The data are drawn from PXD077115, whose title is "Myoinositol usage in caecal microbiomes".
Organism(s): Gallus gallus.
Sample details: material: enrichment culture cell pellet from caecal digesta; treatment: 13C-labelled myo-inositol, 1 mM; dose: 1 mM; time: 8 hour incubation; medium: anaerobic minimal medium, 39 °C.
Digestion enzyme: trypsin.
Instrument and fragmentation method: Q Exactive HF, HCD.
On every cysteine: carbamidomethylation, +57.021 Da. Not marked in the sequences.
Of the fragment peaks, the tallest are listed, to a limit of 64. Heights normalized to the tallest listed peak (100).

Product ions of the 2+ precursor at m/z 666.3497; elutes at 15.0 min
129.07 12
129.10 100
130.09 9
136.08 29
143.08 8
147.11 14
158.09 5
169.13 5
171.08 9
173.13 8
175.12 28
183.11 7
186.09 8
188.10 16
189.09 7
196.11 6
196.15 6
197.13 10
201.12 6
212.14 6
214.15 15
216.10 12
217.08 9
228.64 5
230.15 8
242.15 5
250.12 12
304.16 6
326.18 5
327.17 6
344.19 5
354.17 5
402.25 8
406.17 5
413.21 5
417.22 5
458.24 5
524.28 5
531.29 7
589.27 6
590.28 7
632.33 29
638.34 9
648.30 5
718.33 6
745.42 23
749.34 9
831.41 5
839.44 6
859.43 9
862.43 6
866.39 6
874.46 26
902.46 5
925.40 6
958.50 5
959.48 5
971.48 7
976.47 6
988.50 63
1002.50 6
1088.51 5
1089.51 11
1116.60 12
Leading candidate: NTKNEITEINR
ID confidence: secure
Elemental formula: C54H94N18O21 | Share of listed intensity explained: 36% | Bonds covered: 8 of 10 | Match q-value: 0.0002 | Observed mass: 1330.685 Da
Assigned peaks: {"y(1)-NH3+": 158.09, "y(1)+": 175.12, "a(2)+": 188.10, "b(2)+": 216.10, "b(3)-H2O+": 326.18, "b(3)-NH3+": 327.17, "b(3)+": 344.19, "y(3)+": 402.25, "b(4)+": 458.24, "y(4)+": 531.29, "y(5)+": 632.33, "y(6)+": 745.42, "y(7)+": 874.46, "y(8)-NH3+": 971.48, "y(8)+": 988.50, "y(9)+": 1116.60}